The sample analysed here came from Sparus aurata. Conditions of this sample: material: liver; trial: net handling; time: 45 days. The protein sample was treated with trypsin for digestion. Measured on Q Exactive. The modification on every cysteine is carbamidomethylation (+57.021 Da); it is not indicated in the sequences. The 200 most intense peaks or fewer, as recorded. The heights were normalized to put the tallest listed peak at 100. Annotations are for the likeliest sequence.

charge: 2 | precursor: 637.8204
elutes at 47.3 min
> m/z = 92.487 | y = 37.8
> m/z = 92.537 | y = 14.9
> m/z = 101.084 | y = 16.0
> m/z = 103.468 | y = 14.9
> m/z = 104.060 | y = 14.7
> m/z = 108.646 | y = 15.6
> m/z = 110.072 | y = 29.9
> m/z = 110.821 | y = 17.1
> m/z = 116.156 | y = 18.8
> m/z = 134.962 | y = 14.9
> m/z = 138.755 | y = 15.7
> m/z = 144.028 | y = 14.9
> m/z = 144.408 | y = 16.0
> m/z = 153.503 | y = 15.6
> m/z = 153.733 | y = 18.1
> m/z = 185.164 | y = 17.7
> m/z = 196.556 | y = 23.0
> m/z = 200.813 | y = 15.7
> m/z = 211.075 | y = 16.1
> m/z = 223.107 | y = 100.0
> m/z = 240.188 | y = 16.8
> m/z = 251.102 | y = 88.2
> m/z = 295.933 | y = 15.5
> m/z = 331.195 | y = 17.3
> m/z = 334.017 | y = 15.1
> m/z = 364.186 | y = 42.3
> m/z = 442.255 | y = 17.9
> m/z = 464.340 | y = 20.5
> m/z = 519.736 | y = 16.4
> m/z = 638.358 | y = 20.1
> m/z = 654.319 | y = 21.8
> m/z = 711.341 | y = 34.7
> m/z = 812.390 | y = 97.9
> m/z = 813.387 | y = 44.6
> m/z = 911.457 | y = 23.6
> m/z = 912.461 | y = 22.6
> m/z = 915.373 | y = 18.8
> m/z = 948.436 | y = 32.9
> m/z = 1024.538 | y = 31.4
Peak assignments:
y5 654.319
y6 711.341
y7 812.390
y8 911.457
y9 1024.538
b2 251.102
b3 364.186
a2 223.107
y7 iso1 813.387
y8 iso1 912.461
What it could be: {"SYLVTGQTYSR": "99%"}
Modifications: none
Chemical formula: C56H87N15O19
Share of listed intensity explained: 48%
Protein's organism: Sparus aurata
Neutral mass: 1273.626 Da
Order taken from the database: S1-Y2, Q7-R11